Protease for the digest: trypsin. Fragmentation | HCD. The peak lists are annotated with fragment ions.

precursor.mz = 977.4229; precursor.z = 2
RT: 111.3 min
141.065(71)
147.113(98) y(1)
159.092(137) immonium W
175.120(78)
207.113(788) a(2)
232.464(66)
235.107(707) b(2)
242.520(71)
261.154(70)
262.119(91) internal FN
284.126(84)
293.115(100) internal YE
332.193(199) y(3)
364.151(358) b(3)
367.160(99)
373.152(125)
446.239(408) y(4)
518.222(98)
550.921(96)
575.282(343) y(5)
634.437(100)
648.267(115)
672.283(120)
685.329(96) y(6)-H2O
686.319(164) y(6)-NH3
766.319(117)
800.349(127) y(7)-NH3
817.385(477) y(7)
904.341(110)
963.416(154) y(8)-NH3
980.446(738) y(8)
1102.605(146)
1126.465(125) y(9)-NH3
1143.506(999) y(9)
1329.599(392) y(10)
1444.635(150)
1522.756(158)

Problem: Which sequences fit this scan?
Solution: AYEFNWYYNQENGQK
Posterior probability: 0.99

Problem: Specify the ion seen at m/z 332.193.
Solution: The identity of the m/z 332.193 peak is y(3): the last 3 residues (GQK), charge 1+.

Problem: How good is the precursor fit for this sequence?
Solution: Calculation gives m/z 977.4237, hence an error of -0.9 ppm.